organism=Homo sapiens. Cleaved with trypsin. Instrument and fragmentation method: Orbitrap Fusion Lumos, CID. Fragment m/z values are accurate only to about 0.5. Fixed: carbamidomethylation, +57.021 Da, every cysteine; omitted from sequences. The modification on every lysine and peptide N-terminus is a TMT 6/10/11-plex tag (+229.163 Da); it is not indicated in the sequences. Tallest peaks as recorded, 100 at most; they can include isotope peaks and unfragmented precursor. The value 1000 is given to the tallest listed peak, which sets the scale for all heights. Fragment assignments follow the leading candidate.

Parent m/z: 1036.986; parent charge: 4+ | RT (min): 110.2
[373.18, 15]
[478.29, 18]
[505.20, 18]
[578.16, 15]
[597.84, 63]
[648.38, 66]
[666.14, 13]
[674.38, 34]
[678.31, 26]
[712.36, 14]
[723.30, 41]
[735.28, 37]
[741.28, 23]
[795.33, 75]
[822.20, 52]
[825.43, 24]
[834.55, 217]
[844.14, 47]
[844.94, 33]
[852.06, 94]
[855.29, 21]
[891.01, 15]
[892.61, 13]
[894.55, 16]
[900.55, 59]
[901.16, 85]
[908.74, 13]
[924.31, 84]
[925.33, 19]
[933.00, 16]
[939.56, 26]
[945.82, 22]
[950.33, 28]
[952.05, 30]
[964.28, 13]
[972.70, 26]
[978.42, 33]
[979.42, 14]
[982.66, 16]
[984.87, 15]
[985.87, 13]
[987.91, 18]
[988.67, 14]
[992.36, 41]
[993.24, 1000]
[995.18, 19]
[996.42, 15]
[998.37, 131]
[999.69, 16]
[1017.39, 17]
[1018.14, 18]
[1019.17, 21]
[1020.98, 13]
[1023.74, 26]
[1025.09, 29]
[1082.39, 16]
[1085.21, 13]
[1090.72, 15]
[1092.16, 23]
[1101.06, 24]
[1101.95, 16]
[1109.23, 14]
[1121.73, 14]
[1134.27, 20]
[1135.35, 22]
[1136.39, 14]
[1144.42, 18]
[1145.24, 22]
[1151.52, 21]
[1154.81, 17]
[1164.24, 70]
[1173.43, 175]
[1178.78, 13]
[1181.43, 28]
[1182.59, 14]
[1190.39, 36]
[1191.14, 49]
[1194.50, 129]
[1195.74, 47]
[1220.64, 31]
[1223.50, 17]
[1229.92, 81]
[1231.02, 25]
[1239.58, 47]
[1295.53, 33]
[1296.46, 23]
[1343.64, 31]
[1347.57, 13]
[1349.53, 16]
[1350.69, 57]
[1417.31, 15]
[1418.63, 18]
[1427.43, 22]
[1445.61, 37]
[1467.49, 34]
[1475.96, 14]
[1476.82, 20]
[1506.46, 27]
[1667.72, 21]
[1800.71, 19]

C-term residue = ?
R, that is, arginine.

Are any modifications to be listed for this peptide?
Yes, it bears phosphorylation on S7 and oxidation on M19.

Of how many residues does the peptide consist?
36 residues.

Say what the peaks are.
[(735.28, "y7"), (822.20, "y8"), (950.33, "y9"), (1194.50, "y11"), (597.84, "y11 2+"), (1295.53, "y12"), (1667.72, "y15"), (834.55, "y15 2+"), (1101.06, "y20 2+"), (1173.43, "y22 2+"), (1229.92, "y23 2+"), (1350.69, "y25 2+"), (741.28, "b4"), (855.29, "b6"), (1135.35, "b8"), (1445.61, "b11"), (901.16, "b14 2+"), (1220.64, "y23-H2O 2+"), (924.31, "b7-H3PO4"), (852.06, "b14-H3PO4 2+"), (925.33, "b7-H3PO4 isotope"), (1136.39, "b8 isotope"), (1296.46, "y12 isotope")]

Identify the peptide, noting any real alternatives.
* GQYYGGS[Phospho]LPNVNQIGSGTM[Oxidation]DLPFQTPFQSSGLDTSR (prob. 99%)